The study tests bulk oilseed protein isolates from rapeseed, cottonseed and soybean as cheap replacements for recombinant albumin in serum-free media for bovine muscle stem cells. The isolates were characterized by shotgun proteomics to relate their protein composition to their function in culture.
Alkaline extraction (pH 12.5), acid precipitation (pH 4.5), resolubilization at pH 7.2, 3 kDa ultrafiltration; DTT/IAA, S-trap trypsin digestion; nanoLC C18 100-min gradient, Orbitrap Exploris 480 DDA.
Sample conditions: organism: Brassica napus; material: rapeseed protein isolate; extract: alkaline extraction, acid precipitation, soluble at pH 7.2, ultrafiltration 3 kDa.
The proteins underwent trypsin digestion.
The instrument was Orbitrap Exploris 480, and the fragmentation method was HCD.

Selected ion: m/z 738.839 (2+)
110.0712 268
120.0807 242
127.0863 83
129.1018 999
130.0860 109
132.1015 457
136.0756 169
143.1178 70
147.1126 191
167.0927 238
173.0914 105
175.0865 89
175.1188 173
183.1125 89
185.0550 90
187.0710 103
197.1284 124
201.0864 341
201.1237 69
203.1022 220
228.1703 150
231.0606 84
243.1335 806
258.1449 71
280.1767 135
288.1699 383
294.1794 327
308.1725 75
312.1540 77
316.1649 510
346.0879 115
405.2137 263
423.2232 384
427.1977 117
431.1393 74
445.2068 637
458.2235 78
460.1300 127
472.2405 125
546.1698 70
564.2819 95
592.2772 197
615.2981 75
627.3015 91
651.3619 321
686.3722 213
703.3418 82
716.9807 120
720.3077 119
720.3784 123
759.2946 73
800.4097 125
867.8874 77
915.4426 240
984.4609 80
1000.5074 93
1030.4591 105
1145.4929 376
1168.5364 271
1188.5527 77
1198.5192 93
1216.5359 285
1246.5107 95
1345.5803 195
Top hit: VKEDTLNDDDAEL
Certainty: 99%
Mods: none
Molecular formula: C60H97N15O28
Intensity explained: 29%
Bond coverage: 9 of 12
From protein: (rape) hypothetical protein (BnaAnng35040D, A0A078JTB5)
Residues: 285-297
Protein's organism: Brassica napus
Neutral mass: 1475.663 Da
Residues the ladder does not order: V1-K2, E3-D4, T5-L6
Labelled peaks:
110.0712 268 unknown
120.0807 242 unknown
127.0863 83 unknown
129.1018 999 unknown
130.0860 109 unknown
132.1015 457 y1
136.0756 169 unknown
143.1178 70 unknown
147.1126 191 unknown
167.0927 238 unknown
173.0914 105 unknown
175.0865 89 unknown
175.1188 173 unknown
183.1125 89 unknown
185.0550 90 unknown
187.0710 103 unknown
197.1284 124 unknown
201.0864 341 unknown
201.1237 69 unknown
203.1022 220 unknown
228.1703 150 b2
231.0606 84 unknown
243.1335 806 y2-H2O
258.1449 71 unknown
280.1767 135 unknown
288.1699 383 unknown
294.1794 327 unknown
308.1725 75 unknown
312.1540 77 unknown
316.1649 510 unknown
346.0879 115 internal DDD
405.2137 263 unknown
423.2232 384 unknown
427.1977 117 unknown
431.1393 74 internal DDAE
445.2068 637 unknown
458.2235 78 b8++
460.1300 127 internal NDDD
472.2405 125 b4
546.1698 70 unknown
564.2819 95 unknown
592.2772 197 unknown
615.2981 75 unknown
627.3015 91 unknown
651.3619 321 unknown
686.3722 213 b6
703.3418 82 unknown
716.9807 120 unknown
720.3077 119 unknown
720.3784 123 unknown
759.2946 73 unknown
800.4097 125 b7
867.8874 77 unknown
915.4426 240 b8
984.4609 80 unknown
1000.5074 93 unknown
1030.4591 105 b9
1145.4929 376 b10
1168.5364 271 unknown
1188.5527 77 unknown
1198.5192 93 b11-H2O
1216.5359 285 b11
1246.5107 95 unknown
1345.5803 195 b12